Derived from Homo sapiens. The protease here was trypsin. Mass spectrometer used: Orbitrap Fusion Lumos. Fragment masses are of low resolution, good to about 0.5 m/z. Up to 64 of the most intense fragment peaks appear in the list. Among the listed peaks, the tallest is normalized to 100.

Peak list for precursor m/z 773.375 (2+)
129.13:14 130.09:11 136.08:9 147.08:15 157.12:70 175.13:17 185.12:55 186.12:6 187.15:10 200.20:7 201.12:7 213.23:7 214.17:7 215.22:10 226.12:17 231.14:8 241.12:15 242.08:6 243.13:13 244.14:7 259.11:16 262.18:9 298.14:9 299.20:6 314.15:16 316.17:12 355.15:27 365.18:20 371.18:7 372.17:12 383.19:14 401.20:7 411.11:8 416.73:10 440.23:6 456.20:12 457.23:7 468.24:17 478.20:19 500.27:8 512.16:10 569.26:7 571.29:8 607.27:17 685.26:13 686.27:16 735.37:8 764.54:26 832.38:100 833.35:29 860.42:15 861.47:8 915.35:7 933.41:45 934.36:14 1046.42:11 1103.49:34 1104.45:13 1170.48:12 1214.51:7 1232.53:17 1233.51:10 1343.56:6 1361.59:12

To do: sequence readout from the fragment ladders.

The neutral mass is 1544.735 Da for the 2+ precursor at m/z 773.375.

y series | from C-terminus | start H2O + H+ (19.018):
y1 147.08: +128.06 = K/Q
y2 262.18: +115.10 = D
y3 365.18: +103.00 = C
y4 478.20: +113.02 = L/I
y5 607.27: +129.07 = E
y6 735.37: +128.10 = K/Q
y7 832.38: +97.01 = P
y8 933.41: +101.03 = T
y9 1046.42: +113.01 = L/I
y10 1103.49: +57.07 = G
y11 1232.53: +129.04 = E
y12 1361.59: +129.06 = E
From the last y ion up to MH+: 184.15 = tentatively A + L/I, or P + S, order unknown

The b ions, taken from the N-terminus, build up from a proton (1.007):
b2 185.12: +184.11 = tentatively A + L/I, or P + S, order unknown
b3 314.15: +129.03 = E
b? 500.27: +186.12 = tentatively W, or A + D, or E + G, or S + V, order unknown

Combined: [184.11 Da]EEGLTP(K/Q)ELCD(K/Q). These steps give only the mass of each gap. L is written for L/I.

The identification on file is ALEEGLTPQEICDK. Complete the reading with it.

184.11 Da is AL, whose residues add up to 184.121.
Whole peptide: calculated 1544.739 Da, measured 1544.735.

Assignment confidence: confident
Peaks accounted for:
- 147.08: y1
- 262.18: y2
- 365.18: y3
- 478.20: y4
- 607.27: y5
- 735.37: y6
- 832.38: y7
- 416.73: y7++
- 933.41: y8
- 1046.42: y9
- 1103.49: y10
- 1232.53: y11
- 1361.59: y12
- 185.12: b2
- 314.15: b3
- 500.27: b5
- 129.13: y1-H2O
- 915.35: y8-H2O
- 1214.51: y11-H2O
- 1343.56: y12-H2O
- 157.12: a2
- 764.54: precursor-H2O++
- 833.35: y7 M+1
- 934.36: y8 M+1
- 1104.45: y10 M+1
- 1233.51: y11 M+1